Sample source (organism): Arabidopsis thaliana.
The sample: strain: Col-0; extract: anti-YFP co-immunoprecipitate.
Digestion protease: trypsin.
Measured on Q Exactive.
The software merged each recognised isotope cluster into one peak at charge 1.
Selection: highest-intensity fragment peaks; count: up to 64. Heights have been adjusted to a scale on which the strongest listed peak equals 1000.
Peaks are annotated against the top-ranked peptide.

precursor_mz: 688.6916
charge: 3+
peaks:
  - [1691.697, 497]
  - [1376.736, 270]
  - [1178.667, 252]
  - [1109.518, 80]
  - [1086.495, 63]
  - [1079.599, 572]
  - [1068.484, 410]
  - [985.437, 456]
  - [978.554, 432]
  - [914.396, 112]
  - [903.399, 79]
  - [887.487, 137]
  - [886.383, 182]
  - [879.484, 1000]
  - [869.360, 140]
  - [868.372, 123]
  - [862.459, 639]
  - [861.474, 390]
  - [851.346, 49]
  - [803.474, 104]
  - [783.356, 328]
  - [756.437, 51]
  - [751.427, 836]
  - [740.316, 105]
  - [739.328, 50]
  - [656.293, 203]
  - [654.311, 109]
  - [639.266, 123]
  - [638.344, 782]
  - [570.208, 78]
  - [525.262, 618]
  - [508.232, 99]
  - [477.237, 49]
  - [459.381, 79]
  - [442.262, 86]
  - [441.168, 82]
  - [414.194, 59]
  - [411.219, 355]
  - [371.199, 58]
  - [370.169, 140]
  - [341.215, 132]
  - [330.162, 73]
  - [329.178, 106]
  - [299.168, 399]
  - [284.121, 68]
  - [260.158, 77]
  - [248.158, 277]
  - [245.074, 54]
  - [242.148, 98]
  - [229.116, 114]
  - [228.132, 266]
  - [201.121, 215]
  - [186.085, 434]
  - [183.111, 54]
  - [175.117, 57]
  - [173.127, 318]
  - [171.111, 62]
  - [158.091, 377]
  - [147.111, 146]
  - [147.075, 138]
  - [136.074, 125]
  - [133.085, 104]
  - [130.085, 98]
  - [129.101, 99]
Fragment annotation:
ion	m/z
y1 +K	147.111
y2 +T	248.158
y3 +Y	411.219
y4 +N	525.262
y5 +I	638.344
y6 +L	751.427
y7 +Q	879.484
y8 +V	978.554
y9 +T	1079.599
y10 +V	1178.667
b2 +NA	186.085
b3 +I	299.168
b4 +D	414.194
b6 +NQ	656.293
b8 +TE	886.383
b10 +VT	1086.495
y1-H2O	129.101
y1-NH3	130.085
y4-NH3	508.232
y7-H2O	861.474
y7-NH3	862.459
b6-NH3	639.266
b7-H2O	739.328
b7-NH3	740.316
b8-H2O	868.372
b8-NH3	869.360
b10-H2O	1068.484
a2	158.091
internal-VT-CO	173.127
internal-VT-H2O	183.111
internal-VT	201.121
internal-VQ	228.132
internal-ID	229.116
internal-QL	242.148
internal-TVQ	329.178
internal-TEV	330.162
internal-VQL	341.215
internal-TVQL	442.262
imm Y	136.074
Call: NAIDNQTEVTVQLINYTK [0.99]
Mods: none
Calculated mass: 2063.0535 Da
Explained intensity: 77%
Bonds covered: 14 of 17
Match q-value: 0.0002